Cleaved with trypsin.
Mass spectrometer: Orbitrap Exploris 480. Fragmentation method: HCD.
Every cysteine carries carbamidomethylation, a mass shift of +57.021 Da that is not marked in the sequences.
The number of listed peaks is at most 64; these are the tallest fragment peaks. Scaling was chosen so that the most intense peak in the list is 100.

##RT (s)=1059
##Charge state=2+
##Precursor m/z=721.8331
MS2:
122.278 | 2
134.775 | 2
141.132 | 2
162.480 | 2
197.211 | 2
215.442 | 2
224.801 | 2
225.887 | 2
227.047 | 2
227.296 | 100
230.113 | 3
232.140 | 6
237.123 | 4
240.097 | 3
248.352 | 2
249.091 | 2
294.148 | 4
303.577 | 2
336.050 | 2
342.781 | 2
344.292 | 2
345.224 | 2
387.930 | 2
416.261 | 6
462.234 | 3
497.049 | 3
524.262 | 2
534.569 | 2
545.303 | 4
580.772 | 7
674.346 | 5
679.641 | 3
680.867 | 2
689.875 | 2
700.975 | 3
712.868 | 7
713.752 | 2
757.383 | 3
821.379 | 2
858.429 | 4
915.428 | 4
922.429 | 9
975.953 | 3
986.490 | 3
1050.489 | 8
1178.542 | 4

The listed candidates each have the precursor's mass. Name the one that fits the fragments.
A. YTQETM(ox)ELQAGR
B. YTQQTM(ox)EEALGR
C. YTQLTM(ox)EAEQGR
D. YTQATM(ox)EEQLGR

Choice B (YTQQTM(ox)EEALGR).

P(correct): 0.99
Annotated peaks: 232.140 (y(2)), 345.224 (y(3)), 416.261 (y(4)), 545.303 (y(5)), 674.346 (y(6)), 821.379 (y(7)), 922.429 (y(8)), 1050.489 (y(9)), 1178.542 (y(10)), 757.383 (y(7)-CH4SO), 858.429 (y(8)-CH4SO), 986.490 (y(9)-CH4SO), 580.772 (y(10)-H2O 2+), 237.123 (a(2))